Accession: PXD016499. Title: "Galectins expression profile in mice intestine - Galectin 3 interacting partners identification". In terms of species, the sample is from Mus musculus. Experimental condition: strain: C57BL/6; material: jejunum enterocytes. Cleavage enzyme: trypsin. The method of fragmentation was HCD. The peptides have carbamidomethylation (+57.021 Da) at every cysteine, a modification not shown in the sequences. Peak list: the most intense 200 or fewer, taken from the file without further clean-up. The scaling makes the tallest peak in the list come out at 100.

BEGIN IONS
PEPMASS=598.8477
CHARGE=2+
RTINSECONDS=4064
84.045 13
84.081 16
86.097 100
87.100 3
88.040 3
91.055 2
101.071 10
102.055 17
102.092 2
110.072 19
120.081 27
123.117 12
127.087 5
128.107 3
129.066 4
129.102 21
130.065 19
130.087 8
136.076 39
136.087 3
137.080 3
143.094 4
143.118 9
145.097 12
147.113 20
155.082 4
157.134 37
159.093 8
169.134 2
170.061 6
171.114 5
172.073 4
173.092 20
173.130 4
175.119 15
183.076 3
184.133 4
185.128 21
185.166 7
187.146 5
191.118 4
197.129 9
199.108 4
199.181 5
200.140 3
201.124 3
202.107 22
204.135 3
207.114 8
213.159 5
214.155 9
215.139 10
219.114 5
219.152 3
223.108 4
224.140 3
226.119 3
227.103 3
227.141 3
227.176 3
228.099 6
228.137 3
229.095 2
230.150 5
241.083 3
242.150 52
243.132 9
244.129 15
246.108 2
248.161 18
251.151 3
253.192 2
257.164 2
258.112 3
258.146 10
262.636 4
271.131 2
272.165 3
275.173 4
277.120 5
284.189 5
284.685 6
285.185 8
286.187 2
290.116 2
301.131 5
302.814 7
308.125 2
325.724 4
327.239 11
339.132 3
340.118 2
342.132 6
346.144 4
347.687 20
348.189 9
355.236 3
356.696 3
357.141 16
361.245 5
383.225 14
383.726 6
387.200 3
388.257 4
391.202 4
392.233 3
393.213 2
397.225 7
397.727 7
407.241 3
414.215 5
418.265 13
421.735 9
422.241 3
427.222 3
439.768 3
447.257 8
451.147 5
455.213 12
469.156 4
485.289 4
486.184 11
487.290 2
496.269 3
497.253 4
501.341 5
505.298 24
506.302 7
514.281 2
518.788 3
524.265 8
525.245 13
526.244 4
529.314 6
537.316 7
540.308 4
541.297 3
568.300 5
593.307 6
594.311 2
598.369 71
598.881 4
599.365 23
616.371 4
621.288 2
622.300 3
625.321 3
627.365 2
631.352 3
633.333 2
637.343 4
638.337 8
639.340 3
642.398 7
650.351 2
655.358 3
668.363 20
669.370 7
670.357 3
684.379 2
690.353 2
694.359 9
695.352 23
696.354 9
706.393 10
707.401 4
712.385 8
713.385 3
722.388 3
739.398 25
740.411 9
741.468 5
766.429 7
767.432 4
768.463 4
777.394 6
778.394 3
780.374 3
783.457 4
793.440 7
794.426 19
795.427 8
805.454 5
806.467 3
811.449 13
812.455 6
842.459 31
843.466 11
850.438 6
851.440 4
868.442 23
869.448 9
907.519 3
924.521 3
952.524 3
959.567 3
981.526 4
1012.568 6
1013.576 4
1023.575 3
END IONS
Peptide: AIGLPEDLIQK [99%]
Mods: none
Formula: C54H93N13O17
Error: -0.3 ppm
Backbone bonds with an ion: 8 of 10
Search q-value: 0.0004
Protein match: Fatty acid-binding protein, liver (Fabp1, P12710)
Measured neutral mass: 1195.681 Da
Order not fixed by the main ion series: A1-I2, P5-E6
Fragment matches: 147.113 is y1 +K; 275.173 is y2 +Q; 388.257 is y3 +I; 501.341 is y4 +L; 616.371 is y5 +D; 842.459 is y7 +PE; 421.735 is y7++; 1012.568 is y9 +GL; 185.128 is b2 +AI; 242.150 is b3 +G; 355.236 is b4 +L; 129.102 is y1-H2O; 130.087 is y1-NH3; 258.146 is y2-NH3; 224.140 is b3-H2O; 157.134 is a2; 214.155 is a3; 327.239 is a4; 342.132 is int PED; 455.213 is int LPED; 568.300 is int PEDLI; 696.354 is int PEDLIQ; 84.045 is Imm-E-H2O; 84.081 is Imm-K-NH3; 86.097 is Imm-L/I; 88.040 is Imm-D; 101.071 is Imm-Q; 102.055 is Imm-E; 87.100 is Imm-L/I isotope; 422.241 is y7++ isotope; 843.466 is y7 isotope; 1013.576 is y9 isotope
Likely interfering peptide: QLYHLGVIEAYSGLTK, charge 3, m/z 597.99; its peaks: 248.161 is y2; 361.245 is y3; 418.265 is y4; 505.298 is y5; 655.358 is b5; 668.363 is y6; 739.398 is y7; 811.449 is b7; 868.442 is y8; 981.526 is y9